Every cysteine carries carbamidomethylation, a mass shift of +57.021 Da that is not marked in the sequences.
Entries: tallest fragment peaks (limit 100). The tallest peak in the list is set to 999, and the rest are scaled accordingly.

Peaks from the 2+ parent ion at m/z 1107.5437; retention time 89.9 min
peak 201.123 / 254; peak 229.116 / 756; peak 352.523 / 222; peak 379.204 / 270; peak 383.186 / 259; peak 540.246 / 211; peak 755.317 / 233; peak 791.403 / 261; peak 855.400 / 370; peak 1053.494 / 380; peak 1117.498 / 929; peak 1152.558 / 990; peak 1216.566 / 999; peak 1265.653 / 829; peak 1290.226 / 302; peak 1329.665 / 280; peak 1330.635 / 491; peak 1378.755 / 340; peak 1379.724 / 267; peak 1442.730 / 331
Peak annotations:
* 379.204 = y3
* 855.400 = y7
* 1117.498 = y9
* 1216.566 = y10
* 1329.665 = y11
* 1442.730 = y12
* 229.116 = b2
* 791.403 = y7-CH4SO
* 1053.494 = y9-CH4SO
* 1152.558 = y10-CH4SO
* 1265.653 = y11-CH4SO
* 383.186 = b4-H2O
* 755.317 = b8-NH3
* 201.123 = a2
Hits:
1) DLATENGALLVFDEVM[+15.9949]TGFR (good, 90%)
PTMs: oxidation on M16
Formula: C97H152N24O33S
Calculated monoisotopic mass: 2213.0674 Da
Matched intensity: 80%
Bond coverage: 7 of 19
Taxon: Phaeodactylum tricornutum
Neutral mass: 2213.073 Da

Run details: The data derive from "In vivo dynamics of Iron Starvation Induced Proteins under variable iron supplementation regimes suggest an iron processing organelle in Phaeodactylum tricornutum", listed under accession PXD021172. Species: Phaeodactylum tricornutum. Sample details: material: cells. Digestion enzyme: trypsin. Spectra from Q Exactive Plus.